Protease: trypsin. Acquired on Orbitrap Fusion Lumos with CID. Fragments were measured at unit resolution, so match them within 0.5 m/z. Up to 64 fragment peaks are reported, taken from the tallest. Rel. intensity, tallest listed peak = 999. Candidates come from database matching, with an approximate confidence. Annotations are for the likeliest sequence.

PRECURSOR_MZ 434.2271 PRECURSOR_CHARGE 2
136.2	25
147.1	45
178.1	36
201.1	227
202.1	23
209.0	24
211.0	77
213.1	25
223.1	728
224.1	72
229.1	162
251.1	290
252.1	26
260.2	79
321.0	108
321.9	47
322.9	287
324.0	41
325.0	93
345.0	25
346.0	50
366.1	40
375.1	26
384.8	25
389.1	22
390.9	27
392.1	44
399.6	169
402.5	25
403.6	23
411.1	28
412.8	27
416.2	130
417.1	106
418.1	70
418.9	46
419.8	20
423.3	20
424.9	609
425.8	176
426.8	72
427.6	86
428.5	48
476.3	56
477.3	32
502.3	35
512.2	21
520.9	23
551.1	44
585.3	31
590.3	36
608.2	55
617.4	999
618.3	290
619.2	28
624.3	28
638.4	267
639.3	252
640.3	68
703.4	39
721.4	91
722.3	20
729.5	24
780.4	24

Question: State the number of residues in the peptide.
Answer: A total of 7 residues.

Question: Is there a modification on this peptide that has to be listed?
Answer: No reportable modification.

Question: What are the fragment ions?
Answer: 147.1 = y1, 260.2 = y2, 502.3 = y4, 617.4 = y5, 780.4 = y6, 251.1 = b2, 366.1 = b3, 608.2 = b5, 721.4 = b6, 590.3 = b5-H2O, 703.4 = b6-H2O, 223.1 = a2, 424.9 = prec-H2O²⁺, 136.2 = immonium Y, 618.3 = y5 isotope, 722.3 = b6 isotope

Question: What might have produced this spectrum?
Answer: SYDEIIK
Probability correct: 95%
Close rivals: none in contention

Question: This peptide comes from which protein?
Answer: Collagenase ColG (colG, Q9X721, Hathewaya histolytica), residues 639 to 645.

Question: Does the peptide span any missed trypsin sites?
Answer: None were missed.